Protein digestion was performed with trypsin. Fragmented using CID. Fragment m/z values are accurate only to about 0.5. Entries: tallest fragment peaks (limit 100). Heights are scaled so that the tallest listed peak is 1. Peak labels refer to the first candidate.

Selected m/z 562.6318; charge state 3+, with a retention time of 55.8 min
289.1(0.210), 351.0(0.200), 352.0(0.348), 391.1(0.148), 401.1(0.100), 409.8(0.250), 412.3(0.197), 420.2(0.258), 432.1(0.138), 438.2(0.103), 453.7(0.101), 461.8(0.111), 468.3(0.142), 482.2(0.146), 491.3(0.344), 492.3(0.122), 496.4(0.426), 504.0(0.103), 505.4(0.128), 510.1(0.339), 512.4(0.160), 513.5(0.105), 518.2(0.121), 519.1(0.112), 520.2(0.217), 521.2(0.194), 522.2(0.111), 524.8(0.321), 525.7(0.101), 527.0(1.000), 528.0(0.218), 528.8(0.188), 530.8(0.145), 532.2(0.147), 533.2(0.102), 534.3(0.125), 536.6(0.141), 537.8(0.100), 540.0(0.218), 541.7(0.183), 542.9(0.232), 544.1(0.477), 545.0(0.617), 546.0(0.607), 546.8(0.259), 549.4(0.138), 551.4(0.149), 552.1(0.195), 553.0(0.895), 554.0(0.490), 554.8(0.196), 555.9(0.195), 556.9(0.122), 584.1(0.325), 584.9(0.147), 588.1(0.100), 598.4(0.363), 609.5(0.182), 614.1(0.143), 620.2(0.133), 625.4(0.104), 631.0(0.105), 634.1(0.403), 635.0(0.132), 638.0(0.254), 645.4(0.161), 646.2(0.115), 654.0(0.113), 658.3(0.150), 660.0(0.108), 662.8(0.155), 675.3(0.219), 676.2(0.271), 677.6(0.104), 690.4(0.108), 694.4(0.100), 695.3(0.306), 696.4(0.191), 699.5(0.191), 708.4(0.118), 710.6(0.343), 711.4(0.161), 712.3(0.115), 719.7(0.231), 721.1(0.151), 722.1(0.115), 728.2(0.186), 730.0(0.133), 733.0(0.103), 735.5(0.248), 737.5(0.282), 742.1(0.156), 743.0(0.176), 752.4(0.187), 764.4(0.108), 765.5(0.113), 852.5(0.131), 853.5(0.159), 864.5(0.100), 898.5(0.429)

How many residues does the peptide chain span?
Its length is 16 residues.

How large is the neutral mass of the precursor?
Result 1684.874 Da; calc: (m/z − 1.00728) × 3.

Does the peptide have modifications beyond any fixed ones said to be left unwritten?
Negative.

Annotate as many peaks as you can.
- y3, 289.1
- y8(2+), 412.3
- y4, 420.2
- y9(2+), 461.8
- y5, 491.3
- y5 M+1, 492.3
- b9(2+), 496.4
- b10(2+), 524.8
- b11(2+), 598.4
- b12(2+), 634.1
- y7, 695.3
- b13(2+), 699.5
- y14(2+), 737.5
- b7, 764.4

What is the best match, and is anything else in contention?
VLVDHSIVQGFAMGGR (confidence 0.99)

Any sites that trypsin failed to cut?
Missed sites: 0.

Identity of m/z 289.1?
The ion y3 gives the peak at m/z 289.1; it corresponds to the last 3 residues (GGR), charge 1+.

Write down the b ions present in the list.
b7, b9, b10, b11, b12 and b13.